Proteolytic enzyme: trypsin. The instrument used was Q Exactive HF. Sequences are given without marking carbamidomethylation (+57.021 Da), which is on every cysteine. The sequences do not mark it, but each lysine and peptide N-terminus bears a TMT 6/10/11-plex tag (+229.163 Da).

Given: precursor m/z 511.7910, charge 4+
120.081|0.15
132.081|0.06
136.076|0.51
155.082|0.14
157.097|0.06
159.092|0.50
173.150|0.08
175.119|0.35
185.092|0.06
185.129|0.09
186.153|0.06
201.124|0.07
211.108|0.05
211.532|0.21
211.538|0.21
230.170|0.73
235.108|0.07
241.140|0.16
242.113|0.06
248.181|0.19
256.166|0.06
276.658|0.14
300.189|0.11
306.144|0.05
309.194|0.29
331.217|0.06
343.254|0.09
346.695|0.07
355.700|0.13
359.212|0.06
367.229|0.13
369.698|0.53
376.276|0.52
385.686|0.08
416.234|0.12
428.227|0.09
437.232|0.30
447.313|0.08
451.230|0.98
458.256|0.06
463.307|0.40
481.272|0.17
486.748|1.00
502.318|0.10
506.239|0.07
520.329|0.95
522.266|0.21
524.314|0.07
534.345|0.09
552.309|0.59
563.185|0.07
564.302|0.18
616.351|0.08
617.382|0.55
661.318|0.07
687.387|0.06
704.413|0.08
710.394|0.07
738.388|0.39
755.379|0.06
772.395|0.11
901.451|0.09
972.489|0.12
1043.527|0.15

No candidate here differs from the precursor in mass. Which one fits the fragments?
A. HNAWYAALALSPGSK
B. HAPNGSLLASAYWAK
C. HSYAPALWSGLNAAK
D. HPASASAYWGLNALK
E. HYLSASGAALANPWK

Which one? A, HNAWYAALALSPGSK. Series b and y, matched ions: 19 for A, 3 for B, 3 for C, 2 for D and 2 for E.

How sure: 99%
Peak labels: {"immonium Y": 136.076, "internal-PG": 155.082, "internal-SP-CO": 157.097, "immonium W": 159.092, "internal-SP": 185.092, "internal-AL": 185.129, "internal-LS": 201.124, "intact tag": 230.170, "internal-YA": 235.108, "b(2)++": 241.140, "internal-SPG": 242.113, "internal-AAL": 256.166, "b(3)++": 276.658, "y(4)-H2O++": 300.189, "internal-YAA": 306.144, "y(4)++": 309.194, "b(1)+": 367.229, "b(4)++": 369.698, "y(1)+": 376.276, "b(5)++": 451.230, "y(2)+": 463.307, "b(2)+": 481.272, "b(6)++": 486.748, "y(3)-H2O+": 502.318, "y(3)+": 520.329, "b(7)++": 522.266, "a(3)+": 524.314, "b(3)+": 552.309, "y(4)+": 617.382, "y(5)-NH3+": 687.387, "y(5)+": 704.413, "a(4)+": 710.394, "b(4)+": 738.388, "b(5)+": 901.451, "b(6)+": 972.489, "b(7)+": 1043.527}